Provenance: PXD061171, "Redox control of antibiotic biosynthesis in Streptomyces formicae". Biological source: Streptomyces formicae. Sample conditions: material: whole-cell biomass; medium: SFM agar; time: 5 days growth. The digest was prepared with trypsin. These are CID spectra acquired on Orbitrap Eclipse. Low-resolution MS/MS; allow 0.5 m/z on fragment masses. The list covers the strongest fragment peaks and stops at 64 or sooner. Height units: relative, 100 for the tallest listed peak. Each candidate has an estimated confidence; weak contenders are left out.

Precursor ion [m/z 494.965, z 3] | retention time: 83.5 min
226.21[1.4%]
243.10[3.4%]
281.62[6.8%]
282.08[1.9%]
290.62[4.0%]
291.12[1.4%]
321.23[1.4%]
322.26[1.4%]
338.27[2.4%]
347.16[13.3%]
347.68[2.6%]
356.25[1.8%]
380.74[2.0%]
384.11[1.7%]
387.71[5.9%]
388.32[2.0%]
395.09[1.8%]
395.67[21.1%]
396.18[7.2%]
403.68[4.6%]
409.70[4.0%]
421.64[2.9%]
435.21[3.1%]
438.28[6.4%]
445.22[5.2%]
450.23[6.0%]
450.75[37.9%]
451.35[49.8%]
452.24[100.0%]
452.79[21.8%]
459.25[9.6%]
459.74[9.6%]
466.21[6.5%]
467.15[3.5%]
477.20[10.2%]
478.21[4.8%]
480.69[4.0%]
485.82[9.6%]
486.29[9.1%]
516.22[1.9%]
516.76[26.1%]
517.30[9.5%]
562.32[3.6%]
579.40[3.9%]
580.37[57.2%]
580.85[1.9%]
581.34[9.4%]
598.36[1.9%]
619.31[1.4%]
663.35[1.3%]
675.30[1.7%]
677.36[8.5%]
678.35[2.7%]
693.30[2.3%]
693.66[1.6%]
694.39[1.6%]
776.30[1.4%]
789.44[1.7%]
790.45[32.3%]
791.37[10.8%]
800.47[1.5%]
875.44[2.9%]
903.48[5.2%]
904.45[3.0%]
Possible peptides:
- (tmtpro)-TVGNNIEK(tmtpro) (0.90)
Molecular formula: C52[13C]14H113N13[15N]4O20
Theoretical neutral mass: 1481.8699 Da
Explained intensity: 52%
Backbone bonds with an ion: 3 of 7
Source protein: L-glutamate gamma-semialdehyde dehydrogenase (pruA, A0ABY3WJ15)
Position in protein: 277-284
Observed mass: 1481.873 Da
Peak identities: 347.16 = y3++, 451.35 = y1+, 452.24 = b6++, 477.20 = a2+, 516.76 = b7++, 580.37 = y2+, 790.45 = b5+, 791.37 = b5+ iso1, 903.48 = b6+, 904.45 = b6+ iso1